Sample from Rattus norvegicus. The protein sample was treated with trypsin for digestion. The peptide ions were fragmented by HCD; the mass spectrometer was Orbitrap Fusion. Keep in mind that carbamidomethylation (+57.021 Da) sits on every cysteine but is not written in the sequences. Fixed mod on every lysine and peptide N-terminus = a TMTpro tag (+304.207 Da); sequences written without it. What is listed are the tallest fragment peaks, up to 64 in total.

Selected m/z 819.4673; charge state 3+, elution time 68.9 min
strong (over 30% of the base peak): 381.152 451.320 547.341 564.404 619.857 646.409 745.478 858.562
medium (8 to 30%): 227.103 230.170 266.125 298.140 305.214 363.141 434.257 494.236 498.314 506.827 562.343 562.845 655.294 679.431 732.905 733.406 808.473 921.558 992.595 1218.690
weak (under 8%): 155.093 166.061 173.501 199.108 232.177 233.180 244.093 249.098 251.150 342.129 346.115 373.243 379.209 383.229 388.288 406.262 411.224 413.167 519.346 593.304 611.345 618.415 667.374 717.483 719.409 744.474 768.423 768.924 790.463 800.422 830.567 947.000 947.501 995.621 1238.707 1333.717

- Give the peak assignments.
  451.320 -> y1 +K | 564.404 -> y2 +I | 679.431 -> y3 +D | 808.473 -> y4 +E | 921.558 -> y5 +L | 992.595 -> y6 +A | 1218.690 -> y8 +PE | 1333.717 -> y9 +D | 434.257 -> b1 +E | 547.341 -> b2 +I | 646.409 -> b3 +V | 745.478 -> b4 +V | 858.562 -> b5 +I | 995.621 -> b6 +H | 498.314 -> b6^2 | 562.343 -> b7^2 +Q | 1238.707 -> b8 +D | 619.857 -> b8^2 | 732.905 -> b10^2 +PE | 768.423 -> b11^2 +A | 947.000 -> b14^2 +LED | 790.463 -> y4-H2O | 611.345 -> b8-NH3^2 | 406.262 -> a1 | 519.346 -> a2 | 618.415 -> a3 | 717.483 -> a4 | 830.567 -> a5 | 199.108 -> int PE-CO | 227.103 -> int PE | 244.093 -> int QD | 251.150 -> int IH | 266.125 -> int HQ | 298.140 -> int PEA | 342.129 -> int DPE | 379.209 -> int IHQ | 381.152 -> int HQD | 411.224 -> int PEAL | 413.167 -> int DPEA | 494.236 -> int IHQD | 655.294 -> int PEALED | 305.214 -> whole tag | 562.845 -> b7^2+i | 733.406 -> b10^2+i | 768.924 -> b11^2+i | 947.501 -> b14^2+i

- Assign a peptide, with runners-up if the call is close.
  EIVVIHQDPEALEDIK (confident)

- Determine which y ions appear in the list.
  y1, y2, y3, y4, y5, y6, y8 and y9.

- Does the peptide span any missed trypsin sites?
  Zero.